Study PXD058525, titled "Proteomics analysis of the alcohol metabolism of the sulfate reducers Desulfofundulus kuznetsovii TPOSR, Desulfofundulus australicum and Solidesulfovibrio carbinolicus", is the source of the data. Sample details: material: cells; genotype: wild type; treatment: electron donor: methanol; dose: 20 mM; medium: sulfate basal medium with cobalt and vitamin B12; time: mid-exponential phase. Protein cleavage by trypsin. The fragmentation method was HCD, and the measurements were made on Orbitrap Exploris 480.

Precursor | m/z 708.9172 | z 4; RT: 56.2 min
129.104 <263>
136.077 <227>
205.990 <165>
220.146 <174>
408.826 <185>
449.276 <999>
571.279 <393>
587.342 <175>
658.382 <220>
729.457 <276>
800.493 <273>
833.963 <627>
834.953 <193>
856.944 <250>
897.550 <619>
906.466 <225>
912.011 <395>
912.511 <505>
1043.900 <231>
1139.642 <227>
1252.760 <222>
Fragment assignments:
y7 729.457
y8 800.493
y9 897.550
y9++ 449.276
b6 571.279
b16++ 833.963
b18++ 912.011
y1-H2O 129.104
b18++ isotope 912.511
Proposed peptides:
1. DAAELALKAIRQLSADVGIPAGLIELGK (weak, 60%)
2. other (weak, 40%)
Measured neutral mass: 2831.640 Da